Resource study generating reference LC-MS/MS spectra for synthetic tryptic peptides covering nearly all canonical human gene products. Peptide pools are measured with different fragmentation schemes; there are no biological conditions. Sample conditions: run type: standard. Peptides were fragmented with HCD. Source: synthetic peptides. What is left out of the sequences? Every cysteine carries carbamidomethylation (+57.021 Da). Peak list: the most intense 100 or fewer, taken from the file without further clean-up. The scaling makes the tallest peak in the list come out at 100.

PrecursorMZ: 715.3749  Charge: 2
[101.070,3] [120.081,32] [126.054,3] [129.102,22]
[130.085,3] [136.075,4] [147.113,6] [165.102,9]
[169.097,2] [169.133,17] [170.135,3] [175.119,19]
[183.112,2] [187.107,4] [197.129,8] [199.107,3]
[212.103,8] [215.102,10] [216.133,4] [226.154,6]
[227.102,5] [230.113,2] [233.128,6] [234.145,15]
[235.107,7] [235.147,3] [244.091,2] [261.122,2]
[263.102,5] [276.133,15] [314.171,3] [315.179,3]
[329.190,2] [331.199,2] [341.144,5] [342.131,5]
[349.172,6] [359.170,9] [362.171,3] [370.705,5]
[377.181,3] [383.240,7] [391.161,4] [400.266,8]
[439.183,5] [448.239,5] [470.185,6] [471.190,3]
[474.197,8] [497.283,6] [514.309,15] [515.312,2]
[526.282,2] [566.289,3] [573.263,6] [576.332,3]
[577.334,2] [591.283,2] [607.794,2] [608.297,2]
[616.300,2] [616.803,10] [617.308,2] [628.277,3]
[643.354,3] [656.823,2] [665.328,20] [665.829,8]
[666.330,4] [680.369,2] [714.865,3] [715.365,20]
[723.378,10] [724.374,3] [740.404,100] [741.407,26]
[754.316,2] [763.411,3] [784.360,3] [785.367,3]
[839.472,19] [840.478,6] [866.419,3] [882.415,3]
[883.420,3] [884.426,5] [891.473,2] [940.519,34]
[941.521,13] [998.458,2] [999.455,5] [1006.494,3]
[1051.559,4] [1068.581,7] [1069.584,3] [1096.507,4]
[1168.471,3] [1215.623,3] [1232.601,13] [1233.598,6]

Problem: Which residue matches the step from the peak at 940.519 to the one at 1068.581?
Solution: The residue mass of glutamine (Q) is 128.059, which matches the gap of 128.062.

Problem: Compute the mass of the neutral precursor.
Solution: Evaluating 2 × (m/z − 1.00728) gives 1428.735 Da.

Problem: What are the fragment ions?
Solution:
740.404  y(6)
940.519  y(8)
120.081  imm F
741.407  y(6) isotope
175.119  y(1)
839.472  y(7)
169.133  int(VP-CO)
514.309  y(4)
276.133  int(FQ)
941.521  y(8) isotope
723.378  y(6)-NH3
215.102  b(2)
359.170  int(FQT-H2O)
400.266  y(3)
212.103  int(NP)
197.129  int(VP)
1068.581  y(9)
383.240  y(3)-NH3
235.107  int(DF-CO)
573.263  b(5)-H2O
497.283  y(4)-NH3
226.154  int(PK)
840.478  y(7) isotope
370.705  y(6)++
227.102  int(PE)
341.144  int(PEN)
263.102  int(DF)
391.161  int(DFQ)
1051.559  y(9)-NH3
187.107  a(2)
101.070  imm Q
643.354  y(5)
1069.584  y(9) isotope
362.171  b(3)
199.107  int(PE-CO)
566.289  int(PENPK)
170.135  int(VP-CO) isotope
377.181  int(FQT)
591.283  b(5)
515.312  y(4) isotope
526.282  y(9)-NH3++
230.113  int(QT)
244.091  int(EN)

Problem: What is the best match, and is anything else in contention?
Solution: VDFQTVPENPKR (99%)

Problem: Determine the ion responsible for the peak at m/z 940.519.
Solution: For m/z 940.519, the assignment is y(8): the last 8 residues (TVPENPKR), charge 1+.